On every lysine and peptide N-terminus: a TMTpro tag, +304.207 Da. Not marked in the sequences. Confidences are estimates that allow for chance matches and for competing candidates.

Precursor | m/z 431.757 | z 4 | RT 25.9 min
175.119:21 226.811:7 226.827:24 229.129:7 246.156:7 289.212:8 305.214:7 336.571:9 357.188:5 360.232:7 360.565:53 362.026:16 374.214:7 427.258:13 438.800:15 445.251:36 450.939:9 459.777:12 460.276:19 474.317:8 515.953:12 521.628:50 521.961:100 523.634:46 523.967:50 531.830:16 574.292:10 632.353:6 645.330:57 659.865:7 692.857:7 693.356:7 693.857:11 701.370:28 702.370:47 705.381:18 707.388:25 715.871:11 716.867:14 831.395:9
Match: RKADAEAQAR
Reliability: 0.99
Modified residues: only the fixed ones; Chemical formula: C60[13C]14H128N20[15N]4O22; Theoretical neutral mass: 1722.9986 Da; Matched intensity: 35%; Backbone bonds with an ion: 8 of 9; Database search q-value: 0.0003; Protein match: Putative sporulation protein R (Bd0231, Q6MR68); Location: 211-220; Observed mass: 1722.999 Da
Fragment matches:
175.119,y1
246.156,y2
374.214,y3
445.251,y4
574.292,y5
645.330,y6
831.395,y8
632.353,y9++
360.565,b4+++
427.258,b6+++
450.939,b7+++
229.129,y2-NH3
357.188,y3-NH3
438.800,b2-NH3++
474.317,b3-NH3++
531.830,b4-NH3++
305.214,tag ion

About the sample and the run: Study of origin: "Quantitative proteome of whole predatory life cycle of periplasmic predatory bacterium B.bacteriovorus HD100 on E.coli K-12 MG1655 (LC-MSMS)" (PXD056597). Derived from Bdellovibrio bacteriovorus HD100. Conditions of this sample: strain: HD100 and K-12 MG1655; material: cell pellet; genotype: wild type; medium: Ca/HEPES buffer. Digested with trypsin. Instrument | Orbitrap Fusion Lumos.